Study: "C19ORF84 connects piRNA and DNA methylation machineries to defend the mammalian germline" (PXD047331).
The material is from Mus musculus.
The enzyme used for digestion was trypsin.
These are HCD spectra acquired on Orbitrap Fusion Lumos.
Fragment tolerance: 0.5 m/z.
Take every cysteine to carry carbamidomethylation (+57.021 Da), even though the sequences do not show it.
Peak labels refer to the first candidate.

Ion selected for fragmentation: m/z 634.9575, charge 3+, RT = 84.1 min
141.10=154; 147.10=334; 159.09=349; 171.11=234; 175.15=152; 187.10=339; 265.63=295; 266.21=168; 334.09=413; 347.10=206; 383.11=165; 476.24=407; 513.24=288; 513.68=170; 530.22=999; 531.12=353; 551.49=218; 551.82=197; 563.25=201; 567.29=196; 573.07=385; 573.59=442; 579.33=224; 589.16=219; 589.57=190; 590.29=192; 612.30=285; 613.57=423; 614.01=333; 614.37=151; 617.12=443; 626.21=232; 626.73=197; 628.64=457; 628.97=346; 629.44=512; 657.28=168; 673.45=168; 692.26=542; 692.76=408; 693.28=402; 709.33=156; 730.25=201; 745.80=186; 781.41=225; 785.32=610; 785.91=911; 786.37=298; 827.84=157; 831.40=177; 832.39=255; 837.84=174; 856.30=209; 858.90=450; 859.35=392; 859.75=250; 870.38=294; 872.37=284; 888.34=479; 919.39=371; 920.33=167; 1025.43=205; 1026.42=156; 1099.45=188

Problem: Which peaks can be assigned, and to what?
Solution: 175.15 = y1, 530.22 = y5, 265.63 = y5++, 730.25 = y7, 831.40 = y8, 888.34 = y9, 1025.43 = y10, 513.68 = y10++, 563.25 = y11++, 612.30 = y12++, 692.26 = y13++, 785.32 = y14++, 858.90 = y15++, 573.07 = y15+++, 187.10 = b2, 334.09 = b3, 626.21 = y6-NH3, 628.97 = parent-H2O+++, 159.09 = Imm-W, 531.12 = y5 isotope, 1026.42 = y10 isotope

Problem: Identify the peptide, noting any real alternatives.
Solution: GEM[Oxidation]WCVVHGTSLPGNSR
Certainty: very high, 99%
Alternatives: nothing close

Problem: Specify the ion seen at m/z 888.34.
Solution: Ion: y9. m/z: 888.34. Corresponds to the last 9 residues (GTSLPGNSR), charge 1+.

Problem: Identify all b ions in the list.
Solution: b2 and b3.

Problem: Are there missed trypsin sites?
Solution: None present.